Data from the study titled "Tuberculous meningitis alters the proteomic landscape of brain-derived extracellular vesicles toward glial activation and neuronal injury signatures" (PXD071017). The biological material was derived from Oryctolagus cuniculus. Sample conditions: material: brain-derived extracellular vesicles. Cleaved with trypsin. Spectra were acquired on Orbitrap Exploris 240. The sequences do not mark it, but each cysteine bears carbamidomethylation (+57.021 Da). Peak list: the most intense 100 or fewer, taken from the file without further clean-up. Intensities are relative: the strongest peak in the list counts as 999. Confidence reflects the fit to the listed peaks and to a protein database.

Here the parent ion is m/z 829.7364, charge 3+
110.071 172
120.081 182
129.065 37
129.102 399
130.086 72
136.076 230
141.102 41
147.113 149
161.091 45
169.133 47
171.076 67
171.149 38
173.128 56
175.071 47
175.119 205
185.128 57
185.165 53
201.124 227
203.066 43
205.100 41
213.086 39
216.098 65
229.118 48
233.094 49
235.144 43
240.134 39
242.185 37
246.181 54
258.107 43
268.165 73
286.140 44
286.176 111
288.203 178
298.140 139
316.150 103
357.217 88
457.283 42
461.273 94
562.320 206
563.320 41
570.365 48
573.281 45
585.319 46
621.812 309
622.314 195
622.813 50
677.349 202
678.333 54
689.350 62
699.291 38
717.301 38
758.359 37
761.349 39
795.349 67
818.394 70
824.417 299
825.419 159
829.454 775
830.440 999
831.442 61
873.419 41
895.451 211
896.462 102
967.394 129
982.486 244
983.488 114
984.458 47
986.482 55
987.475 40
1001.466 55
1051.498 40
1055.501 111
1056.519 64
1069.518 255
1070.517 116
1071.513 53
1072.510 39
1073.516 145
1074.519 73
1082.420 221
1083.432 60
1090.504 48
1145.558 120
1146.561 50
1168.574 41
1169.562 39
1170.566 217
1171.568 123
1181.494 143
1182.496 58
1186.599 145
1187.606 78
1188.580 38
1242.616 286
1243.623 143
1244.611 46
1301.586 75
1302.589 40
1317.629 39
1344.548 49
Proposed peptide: LKDLN[Deamidated]SQADSLMTSSAFDTSQVK - 0.90
Chemical formula: C104H171N27O41S
Monoisotopic mass: 2486.1846 Da
Explained intensity: 40%
Cleavages seen: 16 of 22
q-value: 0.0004
Protein's organism: Oryctolagus cuniculus
Measured neutral mass: 2486.187 Da
Residues whose order the peaks leave open: L1-K2, L4-N5, S6-D9, S20-Q21
Fragment matches: 120.081 = F immonium, 129.102 = y1-H2O, 130.086 = y1-NH3, 147.113 = y1, 242.185 = b2, 246.181 = y2, 298.140 = LN[Deamidated]S-H2O internal, 316.150 = LN[Deamidated]S internal, 357.217 = b3, 461.273 = y4, 562.320 = y5, 563.320 = y5 iso1, 585.319 = b5, 677.349 = y6, 824.417 = y7, 825.419 = y7 iso1, 895.451 = y8, 896.462 = y8 iso1, 982.486 = y9, 983.488 = y9 iso1, 986.482 = b9, 1051.498 = y10-H2O, 1055.501 = b10-H2O, 1069.518 = y10, 1070.517 = y10 iso1, 1071.513 = y10 iso2, 1072.510 = y10 iso3, 1073.516 = b10, 1074.519 = b10 iso1, 1168.574 = b11-H2O, 1169.562 = b11-NH3, 1170.566 = y11, 1171.568 = y11 iso1, 1186.599 = b11, 1187.606 = b11 iso1, 1317.629 = b12